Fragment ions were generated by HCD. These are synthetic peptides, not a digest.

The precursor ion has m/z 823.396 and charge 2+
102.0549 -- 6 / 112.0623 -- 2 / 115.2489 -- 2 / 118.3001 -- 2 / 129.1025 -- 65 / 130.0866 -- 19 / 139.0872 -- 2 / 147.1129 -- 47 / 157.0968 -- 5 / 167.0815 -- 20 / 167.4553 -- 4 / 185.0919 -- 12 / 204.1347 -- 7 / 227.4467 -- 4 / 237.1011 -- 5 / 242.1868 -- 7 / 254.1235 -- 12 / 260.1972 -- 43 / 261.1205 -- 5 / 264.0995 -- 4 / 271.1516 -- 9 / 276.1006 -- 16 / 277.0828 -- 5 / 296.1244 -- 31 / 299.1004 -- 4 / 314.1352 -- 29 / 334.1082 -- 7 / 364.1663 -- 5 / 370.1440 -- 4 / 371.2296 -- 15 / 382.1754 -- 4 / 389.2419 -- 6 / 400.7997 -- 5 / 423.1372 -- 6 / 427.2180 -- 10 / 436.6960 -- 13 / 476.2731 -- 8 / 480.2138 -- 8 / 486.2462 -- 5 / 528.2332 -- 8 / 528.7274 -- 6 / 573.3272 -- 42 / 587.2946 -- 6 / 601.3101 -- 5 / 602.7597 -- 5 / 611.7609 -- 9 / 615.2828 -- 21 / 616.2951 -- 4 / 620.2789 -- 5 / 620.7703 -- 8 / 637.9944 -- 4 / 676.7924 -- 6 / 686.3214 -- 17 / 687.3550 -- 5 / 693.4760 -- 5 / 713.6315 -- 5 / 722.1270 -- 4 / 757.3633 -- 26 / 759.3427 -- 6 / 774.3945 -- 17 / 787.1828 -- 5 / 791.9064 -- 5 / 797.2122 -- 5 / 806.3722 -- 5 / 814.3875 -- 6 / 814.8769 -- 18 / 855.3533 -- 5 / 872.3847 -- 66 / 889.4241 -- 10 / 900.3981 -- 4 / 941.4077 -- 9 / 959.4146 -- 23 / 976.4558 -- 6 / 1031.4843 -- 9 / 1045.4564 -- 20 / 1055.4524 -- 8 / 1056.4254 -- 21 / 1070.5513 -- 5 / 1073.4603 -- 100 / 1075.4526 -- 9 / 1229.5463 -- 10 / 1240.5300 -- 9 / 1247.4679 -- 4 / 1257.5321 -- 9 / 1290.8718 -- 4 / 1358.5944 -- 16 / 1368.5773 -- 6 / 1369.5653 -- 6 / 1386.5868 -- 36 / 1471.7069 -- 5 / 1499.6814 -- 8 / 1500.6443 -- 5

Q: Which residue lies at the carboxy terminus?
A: That is lysine (K).

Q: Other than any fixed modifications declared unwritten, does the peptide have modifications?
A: Modifications to report: none.

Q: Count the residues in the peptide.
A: Residues: 15.

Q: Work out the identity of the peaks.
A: 147.1129: y1 +K; 260.1972: y2 +L; 389.2419: y3 +E; 476.2731: y4 +S; 573.3272: y5 +P; 687.3550: y6 +N; 774.3945: y7 +S; 889.4241: y8 +D; 1031.4843: y10 +AA; 271.1516: b2 +NR; 486.2462: b4 +QS; 615.2828: b5 +E; 686.3214: b6 +A; 757.3633: b7 +A; 872.3847: b8 +D; 436.6960: b8++; 959.4146: b9 +S; 480.2138: b9++; 1073.4603: b10 +N; 1257.5321: b12 +PS; 1386.5868: b13 +E; 1499.6814: b14 +L; 129.1025: y1-H2O; 130.0866: y1-NH3; 242.1868: y2-H2O; 371.2296: y3-H2O; 1229.5463: y12-H2O; 1358.5944: y13-NH3; 254.1235: b2-NH3; 855.3533: b8-NH3; 941.4077: b9-H2O; 1055.4524: b10-H2O; 1056.4254: b10-NH3; 528.2332: b10-H2O++; 528.7274: b10-NH3++; 1240.5300: b12-NH3; 620.2789: b12-H2O++; 620.7703: b12-NH3++; 1368.5773: b13-H2O; 1369.5653: b13-NH3; 814.3875: parent-H2O++; 814.8769: parent-NH3++; 157.0968: int(PS-CO); 167.0815: int(PS-H2O); 185.0919: int(PS); 296.1244: int(PSE-H2O); 314.1352: int(PSE); 427.2180: int(PSEL); 102.0549: imm(E)

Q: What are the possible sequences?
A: NRQSEAADSNPSELK (confident)